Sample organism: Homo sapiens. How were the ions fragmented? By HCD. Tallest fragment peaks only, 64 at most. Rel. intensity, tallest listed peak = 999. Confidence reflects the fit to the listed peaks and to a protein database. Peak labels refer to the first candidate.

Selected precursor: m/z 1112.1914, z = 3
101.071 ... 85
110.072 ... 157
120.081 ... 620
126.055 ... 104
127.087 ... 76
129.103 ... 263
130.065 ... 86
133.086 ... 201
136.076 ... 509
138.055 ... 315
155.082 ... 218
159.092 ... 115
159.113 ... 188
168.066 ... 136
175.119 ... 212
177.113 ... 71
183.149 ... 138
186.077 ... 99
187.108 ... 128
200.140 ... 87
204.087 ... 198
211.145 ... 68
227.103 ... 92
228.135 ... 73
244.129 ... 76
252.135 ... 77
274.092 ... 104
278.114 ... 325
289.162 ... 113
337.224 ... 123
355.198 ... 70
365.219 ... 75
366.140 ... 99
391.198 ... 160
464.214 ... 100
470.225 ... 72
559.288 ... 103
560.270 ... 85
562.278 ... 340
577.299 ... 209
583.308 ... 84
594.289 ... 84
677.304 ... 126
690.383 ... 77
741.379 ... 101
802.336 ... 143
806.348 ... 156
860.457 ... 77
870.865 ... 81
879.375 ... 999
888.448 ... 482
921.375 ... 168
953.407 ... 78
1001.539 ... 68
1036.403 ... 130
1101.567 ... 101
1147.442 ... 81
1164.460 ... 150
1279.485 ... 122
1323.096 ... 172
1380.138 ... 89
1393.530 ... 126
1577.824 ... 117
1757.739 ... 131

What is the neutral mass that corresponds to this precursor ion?
Neutral mass = 3 × (m/z − 1.00728) = 3333.552 Da.

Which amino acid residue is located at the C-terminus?
Arginine (R).

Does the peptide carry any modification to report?
Yes, it has deamidation on N23 and carbamidomethylation on C26.

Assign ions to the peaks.
immonium Q	101.071
immonium F	120.081
int(PG-CO)	127.087
immonium Y	136.076
int(PG)	155.082
a2	159.113
y1	175.119
int(LP-CO)	183.149
b2	187.108
int(NL-CO)	200.140
int(LP)	211.145
int(PE)	227.103
int(NL)	228.135
int(KD)	244.129
int(PGP)	252.135
int(YN)	278.114
y2	289.162
int(PEK)	355.198
int(PGPL)	365.219
int(YNL)	391.198
b4	464.214
int(PEKD)	470.225
b5-H2O	559.288
b5-NH3	560.270
y4	562.278
b5	577.299
int(PEKDL)	583.308
int(PGPLND)	594.289
y5	677.304
b6	690.383
y13^2	802.336
y6	806.348
y15-NH3^2	870.865
y15^2	879.375
y7	921.375
y8	1036.403
y9-NH3	1147.442
y9	1164.460
y10	1279.485
y23^2	1323.096
y11	1393.530
b14	1577.824
y15	1757.739

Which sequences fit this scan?
SVYNLLPEKDLTGFPGPLNDQDN[+0.9840]EDC[+57.0215]INR
Match probability: 0.99

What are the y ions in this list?
y1, y2, y4, y5, y6, y7, y8, y9, y10, y11, y13, y15 and y23.

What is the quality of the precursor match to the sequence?
Calculated m/z 1112.1893 implies an error of +1.9 ppm.

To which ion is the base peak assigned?
m/z 879.375 is identified as y15^2, representing the last 15 residues (PGPLNDQDNEDCINR), charge 2+.

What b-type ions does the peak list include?
b2, b4, b5, b6 and b14.